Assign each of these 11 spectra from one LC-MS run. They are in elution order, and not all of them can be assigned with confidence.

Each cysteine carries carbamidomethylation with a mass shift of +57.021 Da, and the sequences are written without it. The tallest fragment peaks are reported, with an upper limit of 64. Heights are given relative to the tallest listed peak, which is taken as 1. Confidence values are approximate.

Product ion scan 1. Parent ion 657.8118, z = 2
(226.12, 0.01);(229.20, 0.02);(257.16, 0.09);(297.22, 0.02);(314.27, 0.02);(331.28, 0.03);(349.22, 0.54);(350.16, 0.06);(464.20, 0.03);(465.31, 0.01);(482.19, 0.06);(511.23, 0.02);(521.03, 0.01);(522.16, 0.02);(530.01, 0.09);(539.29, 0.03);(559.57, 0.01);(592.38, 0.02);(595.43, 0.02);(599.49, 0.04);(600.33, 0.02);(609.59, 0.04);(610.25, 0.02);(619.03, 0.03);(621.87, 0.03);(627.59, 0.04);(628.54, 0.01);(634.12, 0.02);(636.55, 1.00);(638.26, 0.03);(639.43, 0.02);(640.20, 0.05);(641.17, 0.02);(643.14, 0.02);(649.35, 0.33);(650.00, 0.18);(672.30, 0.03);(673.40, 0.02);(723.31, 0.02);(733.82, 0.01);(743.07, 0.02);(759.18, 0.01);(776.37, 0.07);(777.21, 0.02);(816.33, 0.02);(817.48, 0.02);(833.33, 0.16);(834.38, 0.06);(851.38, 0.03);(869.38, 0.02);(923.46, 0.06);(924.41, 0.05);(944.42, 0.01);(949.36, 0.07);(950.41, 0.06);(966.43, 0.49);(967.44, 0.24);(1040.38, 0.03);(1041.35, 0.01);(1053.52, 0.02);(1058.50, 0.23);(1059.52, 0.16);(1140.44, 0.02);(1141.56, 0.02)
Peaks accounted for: y_3 +SSR at 349.22, y_7 at 776.37, y_8 +G at 833.33, y_10 +PQ at 1058.50, y_10²⁺ at 530.01, b_2 +[Carbamyl]-GR at 257.16, b_4 +PQ at 482.19, b_5 +G at 539.29, b_8 +PSQ at 851.38, b_9 +D at 966.43, b_10 +S at 1053.52, y_8-NH3 at 816.33, b_9-NH3 at 949.36, y_3 M+1 at 350.16, y_7 M+1 at 777.21, y_8-NH3 M+1 at 817.48, b_9 M+1 at 967.44, y_10 M+1 at 1059.52
Ranked matches:
  [Carbamyl]-GRPQGPSQDSSR [85%]
Measured neutral mass: 1313.609 Da

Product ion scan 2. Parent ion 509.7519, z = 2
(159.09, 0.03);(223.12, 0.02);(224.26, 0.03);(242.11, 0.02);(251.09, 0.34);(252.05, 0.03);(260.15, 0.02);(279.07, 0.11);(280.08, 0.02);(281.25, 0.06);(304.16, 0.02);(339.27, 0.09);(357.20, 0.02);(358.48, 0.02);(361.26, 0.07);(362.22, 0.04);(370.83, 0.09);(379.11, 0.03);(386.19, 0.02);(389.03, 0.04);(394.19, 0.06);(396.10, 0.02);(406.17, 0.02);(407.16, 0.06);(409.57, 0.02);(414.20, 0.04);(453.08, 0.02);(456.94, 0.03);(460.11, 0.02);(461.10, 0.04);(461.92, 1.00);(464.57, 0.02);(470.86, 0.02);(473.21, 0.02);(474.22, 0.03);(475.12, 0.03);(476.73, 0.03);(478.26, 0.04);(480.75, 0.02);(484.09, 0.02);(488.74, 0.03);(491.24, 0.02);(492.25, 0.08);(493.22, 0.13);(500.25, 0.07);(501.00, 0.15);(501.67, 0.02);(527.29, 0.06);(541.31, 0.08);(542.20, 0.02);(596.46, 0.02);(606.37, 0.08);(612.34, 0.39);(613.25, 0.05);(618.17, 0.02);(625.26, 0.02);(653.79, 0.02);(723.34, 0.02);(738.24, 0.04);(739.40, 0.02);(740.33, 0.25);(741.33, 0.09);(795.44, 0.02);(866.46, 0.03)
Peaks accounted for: y_2 +AK[Label:13C(6)] at 224.26, y_3 +G at 281.25, y_4 +L at 394.19, y_5 +M[Oxidation] at 541.31, y_6 +A at 612.34, y_7 +Q at 740.33, y_7²⁺ at 370.83, b_2 +DY at 279.07, b_3 +Q at 407.16, b_4 +A at 478.26, b_5 +M[Oxidation] at 625.26, b_6 +L at 738.24, b_7 +G at 795.44, b_8 +A at 866.46, y_7-NH3 at 723.34, b_4-H2O at 460.11, b_4-NH3 at 461.10, a_2 at 251.09, a_3 at 379.11, precursor-H2O²⁺ at 501.00, y_5 M+1 at 542.20, y_6 M+1 at 613.25, b_6 M+1 at 739.40, y_7 M+1 at 741.33
Ranked matches:
  DYQAM[Oxidation]LGAK[Label:13C(6)] [99%]
Measured neutral mass: 1017.489 Da

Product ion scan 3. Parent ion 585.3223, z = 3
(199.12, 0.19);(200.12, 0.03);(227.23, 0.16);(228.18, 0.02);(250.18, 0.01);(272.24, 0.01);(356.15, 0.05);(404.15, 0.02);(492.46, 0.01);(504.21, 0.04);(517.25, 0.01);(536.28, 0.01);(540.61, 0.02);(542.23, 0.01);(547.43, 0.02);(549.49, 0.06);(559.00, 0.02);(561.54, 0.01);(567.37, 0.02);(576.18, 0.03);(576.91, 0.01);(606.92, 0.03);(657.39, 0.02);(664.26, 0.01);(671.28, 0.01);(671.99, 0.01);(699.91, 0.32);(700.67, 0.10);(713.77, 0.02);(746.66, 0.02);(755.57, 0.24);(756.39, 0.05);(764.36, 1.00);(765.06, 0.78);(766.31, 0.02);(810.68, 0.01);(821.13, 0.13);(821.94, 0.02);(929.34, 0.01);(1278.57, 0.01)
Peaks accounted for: y_9²⁺ at 549.49, y_10²⁺ +D at 606.92, y_12²⁺ +GE at 699.91, y_13²⁺ +E at 764.36, y_14²⁺ +L at 821.13, b_2 +LL at 227.23, y_13-H2O²⁺ at 755.57, a_2 at 199.12
Ranked matches:
  LLEGEDAHLTQYK[Label:13C(6)]PK[Label:13C(6)] [99%]
Measured neutral mass: 1752.945 Da

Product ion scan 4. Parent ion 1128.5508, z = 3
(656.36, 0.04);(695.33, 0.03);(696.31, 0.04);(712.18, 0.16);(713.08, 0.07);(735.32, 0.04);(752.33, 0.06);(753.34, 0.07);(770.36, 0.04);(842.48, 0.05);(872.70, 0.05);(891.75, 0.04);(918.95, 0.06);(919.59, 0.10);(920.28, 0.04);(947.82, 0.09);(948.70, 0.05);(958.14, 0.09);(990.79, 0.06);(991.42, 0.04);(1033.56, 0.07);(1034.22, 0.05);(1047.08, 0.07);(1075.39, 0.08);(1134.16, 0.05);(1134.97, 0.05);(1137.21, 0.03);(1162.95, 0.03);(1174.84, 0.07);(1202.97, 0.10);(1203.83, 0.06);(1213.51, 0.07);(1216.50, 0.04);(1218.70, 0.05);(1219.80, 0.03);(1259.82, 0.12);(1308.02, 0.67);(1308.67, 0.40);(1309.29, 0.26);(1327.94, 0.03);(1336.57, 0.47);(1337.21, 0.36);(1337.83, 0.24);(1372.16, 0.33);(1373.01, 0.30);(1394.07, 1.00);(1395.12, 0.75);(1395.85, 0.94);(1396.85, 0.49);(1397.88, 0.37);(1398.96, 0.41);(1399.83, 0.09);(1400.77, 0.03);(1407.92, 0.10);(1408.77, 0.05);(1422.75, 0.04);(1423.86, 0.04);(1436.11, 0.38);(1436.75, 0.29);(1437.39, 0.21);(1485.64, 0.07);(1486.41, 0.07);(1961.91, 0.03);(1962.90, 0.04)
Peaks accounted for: y_7 at 656.36, y_9 +GE at 842.48, y_16 at 1422.75, y_16²⁺ at 712.18, y_20²⁺ at 918.95, y_21²⁺ +G at 947.82, y_24²⁺ +GPT at 1075.39, y_27²⁺ +GPT at 1202.97, y_29²⁺ +PP[Oxidation] at 1308.02, y_30²⁺ +G at 1336.57, y_31²⁺ +A at 1372.16, y_33²⁺ +GA at 1436.11, b_10 at 770.36, b_23 at 1961.91, y_15-NH3 at 1308.67, b_9-NH3 at 696.31, b_10-H2O at 752.33, b_10-NH3 at 753.34, y_16 M+1 at 1423.86, b_23 M+1 at 1962.90
Ranked matches:
  GNDGAVGAAGPP[Oxidation]GPTGPTGPP[Oxidation]GFPGAVGAKGEAGPQGAR [30%]
Measured neutral mass: 3382.631 Da

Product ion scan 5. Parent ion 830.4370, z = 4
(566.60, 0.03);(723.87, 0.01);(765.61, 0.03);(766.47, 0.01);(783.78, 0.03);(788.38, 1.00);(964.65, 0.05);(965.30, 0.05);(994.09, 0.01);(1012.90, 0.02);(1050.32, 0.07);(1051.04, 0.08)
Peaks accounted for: nothing assigned
Ranked matches: unassigned
Measured neutral mass: 3317.719 Da

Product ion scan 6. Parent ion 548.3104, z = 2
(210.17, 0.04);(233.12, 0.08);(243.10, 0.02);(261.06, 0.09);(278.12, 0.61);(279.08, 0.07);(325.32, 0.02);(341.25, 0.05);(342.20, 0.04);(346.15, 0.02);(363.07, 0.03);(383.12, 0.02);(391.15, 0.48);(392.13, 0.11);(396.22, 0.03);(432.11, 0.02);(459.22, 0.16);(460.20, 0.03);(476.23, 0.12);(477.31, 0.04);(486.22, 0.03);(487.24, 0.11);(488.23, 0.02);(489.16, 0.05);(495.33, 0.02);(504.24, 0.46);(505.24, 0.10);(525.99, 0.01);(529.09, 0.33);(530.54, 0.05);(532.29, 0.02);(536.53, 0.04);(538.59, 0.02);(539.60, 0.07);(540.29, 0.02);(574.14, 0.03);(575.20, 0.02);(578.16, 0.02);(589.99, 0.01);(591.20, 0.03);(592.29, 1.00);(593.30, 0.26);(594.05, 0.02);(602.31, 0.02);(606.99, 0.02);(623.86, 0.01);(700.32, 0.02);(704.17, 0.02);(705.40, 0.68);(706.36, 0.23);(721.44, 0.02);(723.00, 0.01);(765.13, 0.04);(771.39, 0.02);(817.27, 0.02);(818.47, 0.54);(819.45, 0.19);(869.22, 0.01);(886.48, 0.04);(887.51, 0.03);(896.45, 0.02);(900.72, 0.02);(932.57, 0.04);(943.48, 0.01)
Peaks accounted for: y_2 +GK[Label:13C(6)] at 210.17, y_4 +AD at 396.22, y_6 +PV at 592.29, y_7 +L at 705.40, y_8 +I at 818.47, y_9 +N at 932.57, b_2 +YN at 278.12, b_3 +I at 391.15, b_4 +L at 504.24, b_6 +PV at 700.32, b_7 +A at 771.39, b_8 +D at 886.48, b_9 +G at 943.48, b_2-NH3 at 261.06, b_4-H2O at 486.22, b_4-NH3 at 487.24, a_3 at 363.07, a_4 at 476.23, b_3 M+1 at 392.13, b_4-NH3 M+1 at 488.23, b_4 M+1 at 505.24, y_6 M+1 at 593.30, y_7 M+1 at 706.36, y_8 M+1 at 819.45, b_8 M+1 at 887.51
Ranked matches:
  YNILPVADGK[Label:13C(6)] [99%]
Measured neutral mass: 1094.606 Da

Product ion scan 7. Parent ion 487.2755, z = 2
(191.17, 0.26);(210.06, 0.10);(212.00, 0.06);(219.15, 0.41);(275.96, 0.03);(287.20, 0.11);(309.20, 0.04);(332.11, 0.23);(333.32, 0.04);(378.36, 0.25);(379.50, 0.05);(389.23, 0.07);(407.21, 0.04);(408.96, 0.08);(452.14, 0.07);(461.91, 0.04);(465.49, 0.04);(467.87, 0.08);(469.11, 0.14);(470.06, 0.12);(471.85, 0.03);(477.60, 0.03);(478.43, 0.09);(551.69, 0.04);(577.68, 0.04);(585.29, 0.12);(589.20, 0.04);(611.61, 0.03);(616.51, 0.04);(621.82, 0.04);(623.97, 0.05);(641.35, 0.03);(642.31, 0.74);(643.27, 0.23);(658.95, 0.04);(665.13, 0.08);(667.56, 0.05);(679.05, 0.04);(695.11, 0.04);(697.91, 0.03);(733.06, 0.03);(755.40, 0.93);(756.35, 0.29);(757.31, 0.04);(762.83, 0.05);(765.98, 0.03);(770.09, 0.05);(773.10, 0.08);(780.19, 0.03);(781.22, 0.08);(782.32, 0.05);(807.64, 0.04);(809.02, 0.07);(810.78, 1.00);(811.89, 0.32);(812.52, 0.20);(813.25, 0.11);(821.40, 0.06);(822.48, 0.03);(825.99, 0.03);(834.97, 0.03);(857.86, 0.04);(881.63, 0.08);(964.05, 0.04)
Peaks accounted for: y_3 +GVK[Label:13C(6)] at 309.20, y_5 +FE at 585.29, y_6 +G at 642.31, y_7 +I at 755.40, y_7²⁺ at 378.36, b_2 +AF at 219.15, b_3 +I at 332.11, b_4 +G at 389.23, b_8 at 821.40, a_2 at 191.17, precursor-H2O²⁺ at 478.43, y_6 M+1 at 643.27, y_7 M+1 at 756.35, b_8 M+1 at 822.48
Ranked matches:
  AFIGFEGVK[Label:13C(6)] [99%]
Measured neutral mass: 972.536 Da

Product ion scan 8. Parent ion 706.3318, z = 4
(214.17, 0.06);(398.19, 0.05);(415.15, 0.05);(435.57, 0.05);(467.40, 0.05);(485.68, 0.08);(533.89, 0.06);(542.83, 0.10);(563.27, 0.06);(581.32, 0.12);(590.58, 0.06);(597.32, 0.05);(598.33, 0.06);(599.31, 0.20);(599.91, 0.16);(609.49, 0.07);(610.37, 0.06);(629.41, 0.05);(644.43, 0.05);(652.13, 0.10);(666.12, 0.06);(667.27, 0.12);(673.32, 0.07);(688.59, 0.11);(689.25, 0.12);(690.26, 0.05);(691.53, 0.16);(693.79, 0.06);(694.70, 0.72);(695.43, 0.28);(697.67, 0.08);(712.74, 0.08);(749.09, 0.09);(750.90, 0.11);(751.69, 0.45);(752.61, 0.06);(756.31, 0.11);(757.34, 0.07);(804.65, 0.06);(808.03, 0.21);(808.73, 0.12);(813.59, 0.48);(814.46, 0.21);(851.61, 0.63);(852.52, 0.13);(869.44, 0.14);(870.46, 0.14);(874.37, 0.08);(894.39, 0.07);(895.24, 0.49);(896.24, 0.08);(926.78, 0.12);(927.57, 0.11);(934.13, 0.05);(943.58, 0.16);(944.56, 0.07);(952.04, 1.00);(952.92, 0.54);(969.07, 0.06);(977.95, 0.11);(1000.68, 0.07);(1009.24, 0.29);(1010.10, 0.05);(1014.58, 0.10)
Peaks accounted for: y_8 at 874.37, y_13²⁺ at 691.53, y_14²⁺ +D at 749.09, y_17²⁺ +NIE at 926.78, y_18²⁺ +T at 977.95, y_18³⁺ at 652.13, b_7 at 756.31, b_8 +L at 869.44, b_9²⁺ +T at 485.68, b_19-H2O²⁺ at 1014.58, b_10²⁺ or y_15³⁺ at 542.83, b_11²⁺ or y_11²⁺ at 599.31, y_15²⁺ or b_15²⁺ at 813.59
Ranked matches:
  THSDSDILTNIEDPSSHVPEFSSSSK[Label:13C(6)] [70%]
Measured neutral mass: 2821.298 Da

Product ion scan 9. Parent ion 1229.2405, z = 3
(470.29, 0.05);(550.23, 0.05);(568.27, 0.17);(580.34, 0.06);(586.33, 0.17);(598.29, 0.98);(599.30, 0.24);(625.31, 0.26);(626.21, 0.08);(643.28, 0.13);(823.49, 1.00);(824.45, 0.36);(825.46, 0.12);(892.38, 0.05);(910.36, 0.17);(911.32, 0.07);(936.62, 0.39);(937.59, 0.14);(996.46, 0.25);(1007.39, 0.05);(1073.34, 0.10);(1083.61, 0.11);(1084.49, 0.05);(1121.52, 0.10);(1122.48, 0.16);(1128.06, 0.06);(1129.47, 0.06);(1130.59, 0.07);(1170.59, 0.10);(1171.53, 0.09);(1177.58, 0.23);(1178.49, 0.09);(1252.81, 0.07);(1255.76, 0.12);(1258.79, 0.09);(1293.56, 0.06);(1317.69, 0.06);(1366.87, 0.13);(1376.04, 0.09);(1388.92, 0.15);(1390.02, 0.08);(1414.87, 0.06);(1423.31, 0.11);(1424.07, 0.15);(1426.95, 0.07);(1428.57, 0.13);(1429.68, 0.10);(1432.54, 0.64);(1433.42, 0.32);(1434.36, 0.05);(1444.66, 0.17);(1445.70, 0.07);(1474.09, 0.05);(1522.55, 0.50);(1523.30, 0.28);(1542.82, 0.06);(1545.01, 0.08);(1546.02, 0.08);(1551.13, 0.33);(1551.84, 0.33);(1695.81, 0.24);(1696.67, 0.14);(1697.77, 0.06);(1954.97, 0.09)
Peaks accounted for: y_5 at 598.29, y_7 +PQ at 823.49, y_8 +L at 936.62, y_9 +F at 1083.61, y_10 +S at 1170.59, y_11 +F at 1317.69, y_20²⁺ at 1073.34, y_21²⁺ +P at 1121.52, y_27²⁺ at 1388.92, y_29²⁺ +P[Oxidation]G at 1474.09, y_30²⁺ +P at 1522.55, y_31²⁺ +G at 1551.13, b_7 at 586.33, b_8 +G at 643.28, b_11 +PP[Oxidation]G at 910.36, b_12 +P at 1007.39, b_14 +P[Oxidation]G at 1177.58, b_17 +PP[Oxidation]G at 1444.66, b_20 +PPG at 1695.81, b_28²⁺ at 1258.79, b_30²⁺ +SF at 1376.04, b_31²⁺ +L at 1432.54, b_33²⁺ +PQ at 1545.01, y_5-H2O at 580.34, y_12-H2O at 1414.87, b_7-H2O at 568.27, b_8-H2O at 625.31, b_11-H2O at 892.38, b_30-H2O²⁺ at 1366.87, b_31-H2O²⁺ at 1423.31, y_5 M+1 at 599.30, b_8-H2O M+1 at 626.21, y_7 M+1 at 824.45, b_11 M+1 at 911.32, y_8 M+1 at 937.59, y_9 M+1 at 1084.49, y_10 M+1 at 1171.53, b_14 M+1 at 1178.49, b_17 M+1 at 1445.70, b_20 M+1 at 1696.67
Ranked matches:
  TGDSGPAGPP[Oxidation]GPP[Oxidation]GPP[Oxidation]GPPGPPSGGYDFSFLPQPPQEK [35%]
Measured neutral mass: 3684.700 Da

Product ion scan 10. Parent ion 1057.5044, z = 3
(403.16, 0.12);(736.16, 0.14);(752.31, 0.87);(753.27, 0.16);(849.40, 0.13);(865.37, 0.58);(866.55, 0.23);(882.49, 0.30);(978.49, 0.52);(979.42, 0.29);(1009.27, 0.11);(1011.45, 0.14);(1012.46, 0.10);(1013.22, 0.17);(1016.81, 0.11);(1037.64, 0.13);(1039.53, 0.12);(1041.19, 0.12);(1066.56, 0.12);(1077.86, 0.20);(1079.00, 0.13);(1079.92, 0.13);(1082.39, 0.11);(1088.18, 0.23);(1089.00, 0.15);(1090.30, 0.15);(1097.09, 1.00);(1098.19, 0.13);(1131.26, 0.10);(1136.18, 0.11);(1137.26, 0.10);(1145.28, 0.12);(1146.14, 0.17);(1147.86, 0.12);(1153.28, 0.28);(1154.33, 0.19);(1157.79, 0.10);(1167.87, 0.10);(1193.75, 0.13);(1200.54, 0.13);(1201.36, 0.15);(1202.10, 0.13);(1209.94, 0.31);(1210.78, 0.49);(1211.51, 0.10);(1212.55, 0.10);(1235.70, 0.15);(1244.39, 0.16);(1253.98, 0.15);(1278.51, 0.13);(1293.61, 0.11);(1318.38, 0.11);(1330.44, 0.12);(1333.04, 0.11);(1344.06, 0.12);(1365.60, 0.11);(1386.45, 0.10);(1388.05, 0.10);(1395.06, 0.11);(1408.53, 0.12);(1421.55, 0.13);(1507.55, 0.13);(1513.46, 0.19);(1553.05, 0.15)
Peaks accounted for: y_3 +NNR at 403.16, y_6 +SM[Oxidation]D at 752.31, y_7 +L at 865.37, y_8 +I at 978.49, y_11 +TN[Deamidated]V at 1293.61, y_12 +D at 1408.53, y_18²⁺ at 1037.64, y_20²⁺ +SQ at 1145.28, b_7 at 882.49, b_19²⁺ at 1097.09, b_21²⁺ +IL at 1209.94, b_22²⁺ +S at 1253.98, y_20-H2O²⁺ at 1136.18, b_19-H2O²⁺ at 1088.18, b_23-H2O²⁺ at 1318.38, b_21-H2O²⁺ or y_21²⁺ at 1201.36, y_6 M+1 at 753.27, y_8 M+1 at 979.42
Ranked matches:
  YLFDTELSQIQTHVSDTN[Deamidated]VILSM[Oxidation]DNNR [85%]
  YLFDTELSQ[Deamidated]IQTHVSDTNVILSM[Oxidation]DNNR [5%]
Measured neutral mass: 3169.491 Da

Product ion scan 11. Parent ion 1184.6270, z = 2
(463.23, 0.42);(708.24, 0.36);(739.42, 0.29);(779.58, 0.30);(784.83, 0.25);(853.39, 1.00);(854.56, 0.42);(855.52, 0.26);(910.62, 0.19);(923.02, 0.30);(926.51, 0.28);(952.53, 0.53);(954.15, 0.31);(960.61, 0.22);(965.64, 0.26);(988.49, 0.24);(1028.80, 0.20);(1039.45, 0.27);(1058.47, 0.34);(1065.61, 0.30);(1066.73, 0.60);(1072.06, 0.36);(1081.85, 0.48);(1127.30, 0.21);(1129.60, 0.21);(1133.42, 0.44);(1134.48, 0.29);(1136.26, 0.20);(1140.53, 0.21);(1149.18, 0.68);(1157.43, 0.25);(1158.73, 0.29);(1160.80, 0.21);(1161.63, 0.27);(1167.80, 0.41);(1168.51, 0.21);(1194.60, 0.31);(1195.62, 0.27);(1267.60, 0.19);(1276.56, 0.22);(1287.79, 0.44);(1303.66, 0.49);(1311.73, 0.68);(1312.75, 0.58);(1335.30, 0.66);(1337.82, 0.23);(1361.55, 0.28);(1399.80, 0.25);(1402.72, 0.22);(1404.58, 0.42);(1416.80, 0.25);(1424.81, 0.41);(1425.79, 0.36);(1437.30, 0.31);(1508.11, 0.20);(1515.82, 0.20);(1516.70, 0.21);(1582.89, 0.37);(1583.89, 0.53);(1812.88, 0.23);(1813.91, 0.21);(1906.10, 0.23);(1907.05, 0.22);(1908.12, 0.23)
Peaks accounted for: y_3 +YFK[Label:13C(6)] at 463.23, y_5 +YI at 739.42, y_6 +N at 853.39, y_7 +V at 952.53, y_8 +L at 1065.61, y_10 +M[Oxidation]V at 1311.73, y_11 +L at 1424.81, y_13 +GT at 1582.89, y_15 +DD at 1812.88, b_12 at 1303.66, b_13 +L at 1416.80, b_14 +V at 1515.82, b_17 +NYI at 1906.10, b_9-H2O at 926.51, b_10-H2O at 1039.45, y_6 M+1 at 854.56, y_10 M+1 at 1312.75, y_11 M+1 at 1425.79, b_14 M+1 at 1516.70, y_15 M+1 at 1813.91, b_17 M+1 at 1907.05
Ranked matches:
  LISELDDGTLM[Oxidation]VLVNYIYFK[Label:13C(6)] [90%]
Measured neutral mass: 2367.239 Da

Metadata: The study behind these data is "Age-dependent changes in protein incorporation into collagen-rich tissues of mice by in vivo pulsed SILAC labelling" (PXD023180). The specimen is from Mus musculus. Conditions of this sample: treatment: pulsed SILAC heavy lysine diet. Protein cleavage by trypsin. Fragmentation used: CID. Fragment m/z values are accurate only to about 0.5.